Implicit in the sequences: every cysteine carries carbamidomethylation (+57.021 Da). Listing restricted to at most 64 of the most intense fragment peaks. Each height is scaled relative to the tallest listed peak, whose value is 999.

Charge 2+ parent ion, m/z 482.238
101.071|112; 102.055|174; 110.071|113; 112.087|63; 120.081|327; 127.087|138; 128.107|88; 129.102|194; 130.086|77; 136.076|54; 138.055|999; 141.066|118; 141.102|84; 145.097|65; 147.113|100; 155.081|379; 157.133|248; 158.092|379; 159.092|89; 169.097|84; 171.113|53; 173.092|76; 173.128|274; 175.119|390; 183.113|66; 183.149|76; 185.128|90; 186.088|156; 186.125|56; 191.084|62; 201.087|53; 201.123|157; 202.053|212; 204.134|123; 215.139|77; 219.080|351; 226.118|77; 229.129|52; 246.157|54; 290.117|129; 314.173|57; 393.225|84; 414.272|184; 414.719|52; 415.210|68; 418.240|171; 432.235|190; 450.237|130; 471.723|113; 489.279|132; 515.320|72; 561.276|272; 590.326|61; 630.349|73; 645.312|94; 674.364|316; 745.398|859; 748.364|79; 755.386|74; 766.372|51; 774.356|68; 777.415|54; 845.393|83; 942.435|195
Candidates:
1. AM[Oxidation]ALEWAR: very high
Chemical formula: C42H66N12O12S
Theoretical neutral mass: 962.4644 Da
Explained intensity: 41%
Cleavages seen: 6 of 7
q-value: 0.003
Source protein: Short-chain dehydrogenase/reductase SDR (Rmet_1147, Q1LP93)
Organism: Cupriavidus metallidurans
Measured neutral mass: 962.461 Da
Order not shown by the fragments: A1-M2
Identified fragments:
175.119 → y1
246.157 → y2
432.235 → y3
561.276 → y4
674.364 → y5
745.398 → y6
219.080 → b2
290.117 → b3
158.092 → y1-NH3
229.129 → y2-NH3
415.210 → y3-NH3
155.081 → b2-CH4SO
226.118 → b3-CH4SO
191.084 → a2
450.237 → precursor-CH4SO++
314.173 → internal ALE
102.055 → imm. E
112.087 → imm. R-NH3
159.092 → imm. W

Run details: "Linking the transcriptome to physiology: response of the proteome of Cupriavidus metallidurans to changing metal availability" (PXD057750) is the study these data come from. This sample is of Cupriavidus metallidurans CH34 origin. Conditions of this sample: medium: Tris-buffered mineral salt medium with sodium gluconate. Digestion was done with trypsin. Acquisition details: instrument Orbitrap Exploris 480, fragmentation HCD.